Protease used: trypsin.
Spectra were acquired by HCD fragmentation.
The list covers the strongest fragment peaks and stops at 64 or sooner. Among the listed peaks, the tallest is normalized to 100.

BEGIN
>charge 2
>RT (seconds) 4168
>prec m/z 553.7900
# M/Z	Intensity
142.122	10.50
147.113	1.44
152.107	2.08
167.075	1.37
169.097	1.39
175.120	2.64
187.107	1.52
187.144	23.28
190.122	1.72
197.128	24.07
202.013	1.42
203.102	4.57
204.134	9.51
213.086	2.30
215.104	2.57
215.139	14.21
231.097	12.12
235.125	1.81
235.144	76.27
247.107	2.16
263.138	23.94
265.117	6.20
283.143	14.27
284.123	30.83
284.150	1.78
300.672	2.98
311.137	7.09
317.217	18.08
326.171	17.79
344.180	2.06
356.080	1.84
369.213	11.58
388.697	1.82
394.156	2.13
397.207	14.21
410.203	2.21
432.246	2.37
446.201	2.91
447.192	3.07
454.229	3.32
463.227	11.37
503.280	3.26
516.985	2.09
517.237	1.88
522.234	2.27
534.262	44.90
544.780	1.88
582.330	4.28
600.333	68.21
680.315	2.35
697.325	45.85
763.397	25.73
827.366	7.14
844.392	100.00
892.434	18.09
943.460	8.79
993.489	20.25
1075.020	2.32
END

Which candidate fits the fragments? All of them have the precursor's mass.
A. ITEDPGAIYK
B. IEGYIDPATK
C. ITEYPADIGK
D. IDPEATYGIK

Result: C, ITEYPADIGK. The b and y ion matches total 6 for A, 3 for B, 12 for C and 4 for D.

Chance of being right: 0.99
Assignments: 147.113 (y1) | 187.107 (y2-NH3) | 187.144 (a2) | 197.128 (b2-H2O) | 204.134 (y2) | 215.139 (b2) | 284.123 (internal-PAD) | 300.672 (y6^2+) | 317.217 (y3) | 326.171 (b3-H2O) | 344.180 (b3) | 397.207 (internal-PADI) | 432.246 (y4) | 454.229 (internal-PADIG) | 503.280 (y5) | 544.780 (precursor-H2O^2+) | 582.330 (y6-H2O) | 600.333 (y6) | 763.397 (y7) | 892.434 (y8) | 993.489 (y9)
Looks chimeric with: YVFYANSSR/2 at m/z 553.77, with 175.120 (y1) | 263.138 (b2) | 463.227 (y4) | 534.262 (y5) | 697.325 (y6) | 844.392 (y7) | 943.460 (y8)